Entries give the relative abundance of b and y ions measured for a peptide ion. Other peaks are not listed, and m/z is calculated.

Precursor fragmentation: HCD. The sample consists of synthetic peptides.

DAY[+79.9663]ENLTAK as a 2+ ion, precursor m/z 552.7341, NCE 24
  147.113|0.12 = y(1)+
  187.071|0.46 = b(2)+
  218.150|0.21 = y(2)+
  319.198|0.35 = y(3)+
  430.101|0.20 = b(3)+
  432.282|0.10 = y(4)+
  459.702|0.04 = y(7)++
  495.221|0.36 = y(8)++
  546.325|0.23 = y(5)+
  559.144|0.06 = b(4)+
  673.187|0.05 = b(5)+
  675.367|0.43 = y(6)+
  786.271|0.07 = b(6)+
  887.318|0.03 = b(7)+
  918.397|1.00 = y(7)+
  958.355|0.01 = b(8)+

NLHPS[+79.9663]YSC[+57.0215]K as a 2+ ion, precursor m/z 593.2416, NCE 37
  147.113|0.41 = y(1)+
  228.134|0.05 = b(2)+
  307.143|0.66 = y(2)+
  365.193|1.00 = b(3)+
  394.175|0.35 = y(3)+
  479.678|0.14 = y(7)++
  557.239|0.17 = y(4)+

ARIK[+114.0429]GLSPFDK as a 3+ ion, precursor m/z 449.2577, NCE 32
  147.113|0.16 = y(1)+
  228.146|0.18 = b(2)+
  253.634|0.28 = y(4)++
  262.140|0.40 = y(2)+
  292.187|0.09 = b(4)++
  297.150|0.07 = y(5)++
  320.698|0.02 = b(5)++
  341.230|0.13 = b(3)+
  377.240|0.02 = b(6)++
  409.208|0.29 = y(3)+
  420.756|0.04 = b(7)++
  503.272|0.03 = y(8)++
  506.261|1.00 = y(4)+
  583.367|0.19 = b(4)+
  593.293|0.63 = y(5)+
  637.864|0.02 = y(10)++
  640.389|0.14 = b(5)+
  706.377|0.06 = y(6)+
  753.473|0.08 = b(6)+
  763.398|0.26 = y(7)+
  840.505|0.06 = b(7)+